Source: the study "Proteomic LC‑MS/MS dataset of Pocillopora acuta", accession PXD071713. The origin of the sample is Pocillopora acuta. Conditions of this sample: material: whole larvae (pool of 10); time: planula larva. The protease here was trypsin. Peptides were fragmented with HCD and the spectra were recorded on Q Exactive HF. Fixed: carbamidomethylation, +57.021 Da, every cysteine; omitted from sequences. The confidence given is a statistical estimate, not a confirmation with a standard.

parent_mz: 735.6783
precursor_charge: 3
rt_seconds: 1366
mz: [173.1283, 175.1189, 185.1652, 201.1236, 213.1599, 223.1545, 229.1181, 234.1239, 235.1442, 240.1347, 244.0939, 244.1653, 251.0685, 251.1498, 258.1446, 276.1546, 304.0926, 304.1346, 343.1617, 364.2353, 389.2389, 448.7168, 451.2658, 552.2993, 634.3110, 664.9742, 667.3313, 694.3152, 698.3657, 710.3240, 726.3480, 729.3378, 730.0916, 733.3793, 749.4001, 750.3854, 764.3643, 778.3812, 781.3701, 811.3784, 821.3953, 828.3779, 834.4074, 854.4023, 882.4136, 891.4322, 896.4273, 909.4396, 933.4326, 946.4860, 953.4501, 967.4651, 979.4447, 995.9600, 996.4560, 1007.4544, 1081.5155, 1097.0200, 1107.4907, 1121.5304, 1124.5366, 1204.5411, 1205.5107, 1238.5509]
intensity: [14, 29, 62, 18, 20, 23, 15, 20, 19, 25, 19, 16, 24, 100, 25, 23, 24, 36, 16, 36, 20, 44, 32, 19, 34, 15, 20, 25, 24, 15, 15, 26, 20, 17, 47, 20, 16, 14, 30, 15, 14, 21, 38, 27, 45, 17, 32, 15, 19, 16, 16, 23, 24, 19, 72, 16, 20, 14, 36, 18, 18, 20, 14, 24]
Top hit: LHISPSNM(ox)ANQNTNDYLEK (99%)
Elemental formula: C92H145N27O34S
Calculated mass: 2204.0168 Da
Precursor error: -1.7 ppm
Cleavages seen: 14 of 18
Peak annotations: 251.1498 is b2 | 996.4560 is y8 | 749.4001 is b7 | 882.4136 is y7 | 448.7168 is b8 2+ | 364.2353 is b3 | 1107.4907 is y9-NH3 | 896.4273 is b8 | 451.2658 is b4 | 781.3701 is y6 | 258.1446 is y2-H2O | 1238.5509 is y10 | 979.4447 is y8-NH3 | 967.4651 is b9 | 223.1545 is a2 | 276.1546 is y2 | 667.3313 is y5 | 1081.5155 is b10 | 389.2389 is y3 | 552.2993 is y4 | 201.1236 is internal-IS | 1124.5366 is y9 | 173.1283 is internal-IS-CO